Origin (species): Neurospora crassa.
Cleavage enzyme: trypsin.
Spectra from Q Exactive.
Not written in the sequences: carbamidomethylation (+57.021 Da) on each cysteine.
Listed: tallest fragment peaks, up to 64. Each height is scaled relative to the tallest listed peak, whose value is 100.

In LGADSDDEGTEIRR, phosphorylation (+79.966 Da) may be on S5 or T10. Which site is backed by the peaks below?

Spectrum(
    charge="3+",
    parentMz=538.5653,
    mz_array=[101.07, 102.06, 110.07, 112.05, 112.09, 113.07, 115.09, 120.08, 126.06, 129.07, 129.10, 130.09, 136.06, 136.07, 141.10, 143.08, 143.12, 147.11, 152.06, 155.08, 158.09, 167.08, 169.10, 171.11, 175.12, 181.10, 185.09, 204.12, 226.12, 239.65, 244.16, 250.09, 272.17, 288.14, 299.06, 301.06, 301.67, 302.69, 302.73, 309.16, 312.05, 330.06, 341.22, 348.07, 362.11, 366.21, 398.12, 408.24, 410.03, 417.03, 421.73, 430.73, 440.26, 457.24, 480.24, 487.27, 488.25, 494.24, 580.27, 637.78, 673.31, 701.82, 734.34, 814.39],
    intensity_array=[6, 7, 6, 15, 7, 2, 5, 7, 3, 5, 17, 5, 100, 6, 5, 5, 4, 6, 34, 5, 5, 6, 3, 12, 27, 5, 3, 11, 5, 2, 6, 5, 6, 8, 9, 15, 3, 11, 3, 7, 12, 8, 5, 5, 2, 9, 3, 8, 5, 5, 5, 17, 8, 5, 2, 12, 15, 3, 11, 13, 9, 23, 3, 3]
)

LGADS[Phospho]DDEGTEIRR, modified at S5. With the modification on S5 there is a fit to y6++ at 366.21, y7++ at 430.73 and y8++ at 488.25; with it on T10 there is not.

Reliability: firm, 99%
Explained peaks: {"175.12": "y1+", "701.82": "y13-H3PO4++", "430.73": "y7++", "488.25": "y8++", "637.78": "y11-H3PO4++", "171.11": "b2+", "580.27": "y10-H3PO4++", "366.21": "y6++", "673.31": "y12-H3PO4++", "112.09": "R-NH3 immonium", "102.06": "E immonium", "421.73": "y7-H2O++", "158.09": "y1-NH3+", "143.12": "a2+"}